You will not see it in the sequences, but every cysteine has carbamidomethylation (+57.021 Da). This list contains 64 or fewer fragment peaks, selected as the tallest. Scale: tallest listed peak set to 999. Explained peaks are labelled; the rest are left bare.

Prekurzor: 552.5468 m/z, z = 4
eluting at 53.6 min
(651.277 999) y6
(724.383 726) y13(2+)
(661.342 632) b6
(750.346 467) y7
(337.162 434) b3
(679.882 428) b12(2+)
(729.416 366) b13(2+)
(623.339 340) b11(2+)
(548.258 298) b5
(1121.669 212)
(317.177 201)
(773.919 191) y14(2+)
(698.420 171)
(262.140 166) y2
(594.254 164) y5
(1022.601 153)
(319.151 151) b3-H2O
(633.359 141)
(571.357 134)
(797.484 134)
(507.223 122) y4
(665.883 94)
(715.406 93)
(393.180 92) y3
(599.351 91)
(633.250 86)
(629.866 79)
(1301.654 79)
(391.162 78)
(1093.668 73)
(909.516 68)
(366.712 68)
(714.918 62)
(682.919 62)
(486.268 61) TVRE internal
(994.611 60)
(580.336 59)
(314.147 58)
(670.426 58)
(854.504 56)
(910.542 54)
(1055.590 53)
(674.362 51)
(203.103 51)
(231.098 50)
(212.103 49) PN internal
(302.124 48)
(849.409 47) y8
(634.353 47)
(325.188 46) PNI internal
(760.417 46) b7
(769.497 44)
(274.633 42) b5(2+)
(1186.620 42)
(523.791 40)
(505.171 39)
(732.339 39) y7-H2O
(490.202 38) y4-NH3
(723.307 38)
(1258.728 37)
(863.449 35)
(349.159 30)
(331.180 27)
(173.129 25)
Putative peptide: AQHPNIVTVREIVVGSNMDK
Match probability: 0.99
Molecular formula: C94H159N29O30S | Calculated mass: 2206.1528 Da | Error: +2.4 ppm | Matched intensity: 66% | Backbone bonds with an ion: 12 of 19 | Residues whose order the peaks leave open: A1-H3, P4-N5, T8-E11, D19-K20

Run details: Organism of origin: Homo sapiens. Conditions of this sample: strain: U2OS; treatment: hydroxyurea; time: 24 h; extract: His10-SUMO-2 conjugate purification (denaturing). Peptides were generated by digestion with trypsin. These are HCD spectra.